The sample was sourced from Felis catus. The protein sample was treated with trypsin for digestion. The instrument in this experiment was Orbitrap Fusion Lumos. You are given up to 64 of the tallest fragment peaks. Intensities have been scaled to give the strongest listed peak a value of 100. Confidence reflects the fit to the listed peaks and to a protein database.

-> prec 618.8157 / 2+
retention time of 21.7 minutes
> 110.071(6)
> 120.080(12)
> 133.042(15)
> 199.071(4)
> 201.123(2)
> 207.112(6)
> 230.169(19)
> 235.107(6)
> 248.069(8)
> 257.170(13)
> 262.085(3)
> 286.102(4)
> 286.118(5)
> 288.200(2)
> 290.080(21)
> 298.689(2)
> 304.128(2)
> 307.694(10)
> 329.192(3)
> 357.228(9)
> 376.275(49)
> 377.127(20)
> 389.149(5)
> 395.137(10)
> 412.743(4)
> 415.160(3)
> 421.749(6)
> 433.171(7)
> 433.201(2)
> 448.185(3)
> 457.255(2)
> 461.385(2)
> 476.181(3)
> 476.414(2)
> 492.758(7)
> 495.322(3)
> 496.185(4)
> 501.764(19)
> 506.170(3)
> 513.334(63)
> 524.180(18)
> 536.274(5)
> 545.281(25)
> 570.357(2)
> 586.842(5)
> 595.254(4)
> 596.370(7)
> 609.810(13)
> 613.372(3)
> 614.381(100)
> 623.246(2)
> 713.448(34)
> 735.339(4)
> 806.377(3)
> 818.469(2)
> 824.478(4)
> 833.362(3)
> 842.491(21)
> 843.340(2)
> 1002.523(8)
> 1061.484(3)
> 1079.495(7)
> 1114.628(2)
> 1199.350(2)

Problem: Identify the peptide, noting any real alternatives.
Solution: FSC[+57.0215]EVTHK[+229.1629] (confident)

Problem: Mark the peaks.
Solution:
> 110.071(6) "imm H"
> 120.080(12) "imm F"
> 133.042(15) "imm C(cam)"
> 199.071(4) "?"
> 201.123(2) "internal VT"
> 207.112(6) "a2"
> 230.169(19) "tag ion"
> 235.107(6) "b2"
> 248.069(8) "internal SC[+57.0215]"
> 257.170(13) "?"
> 262.085(3) "internal C[+57.0215]E-CO"
> 286.102(4) "?"
> 286.118(5) "?"
> 288.200(2) "?"
> 290.080(21) "internal C[+57.0215]E"
> 298.689(2) "?"
> 304.128(2) "?"
> 307.694(10) "?"
> 329.192(3) "?"
> 357.228(9) "y4^2"
> 376.275(49) "y1"
> 377.127(20) "b3-H2O"
> 389.149(5) "internal C[+57.0215]EV"
> 395.137(10) "b3"
> 412.743(4) "y5-H2O^2"
> 415.160(3) "?"
> 421.749(6) "y5^2"
> 433.171(7) "?"
> 433.201(2) "?"
> 448.185(3) "?"
> 457.255(2) "?"
> 461.385(2) "?"
> 476.181(3) "internal SC[+57.0215]EV"
> 476.414(2) "?"
> 492.758(7) "y6-H2O^2"
> 495.322(3) "y2-H2O"
> 496.185(4) "a4"
> 501.764(19) "y6^2"
> 506.170(3) "b4-H2O"
> 513.334(63) "y2"
> 524.180(18) "b4"
> 536.274(5) "y7-H2O^2"
> 545.281(25) "y7^2"
> 570.357(2) "?"
> 586.842(5) "?"
> 595.254(4) "a5"
> 596.370(7) "y3-H2O"
> 609.810(13) "precursor-H2O^2"
> 613.372(3) "?"
> 614.381(100) "y3"
> 623.246(2) "b5"
> 713.448(34) "y4"
> 735.339(4) "?"
> 806.377(3) "?"
> 818.469(2) "?"
> 824.478(4) "y5-H2O"
> 833.362(3) "?"
> 842.491(21) "y5"
> 843.340(2) "b7-H2O"
> 1002.523(8) "y6"
> 1061.484(3) "?"
> 1079.495(7) "?"
> 1114.628(2) "?"
> 1199.350(2) "?"

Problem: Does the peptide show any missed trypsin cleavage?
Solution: No missed cleavages.

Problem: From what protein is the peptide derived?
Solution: Ig kappa chain (A0A291NH26), residues 218 to 225 (not unique: other genes encoding it, 37).

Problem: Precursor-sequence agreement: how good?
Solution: Theory gives m/z 618.8159; the error is then -0.2 ppm.

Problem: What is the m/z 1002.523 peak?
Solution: The peak at m/z 1002.523 is assigned to y6, which represents the last 6 residues (CEVTHK), charge 1+.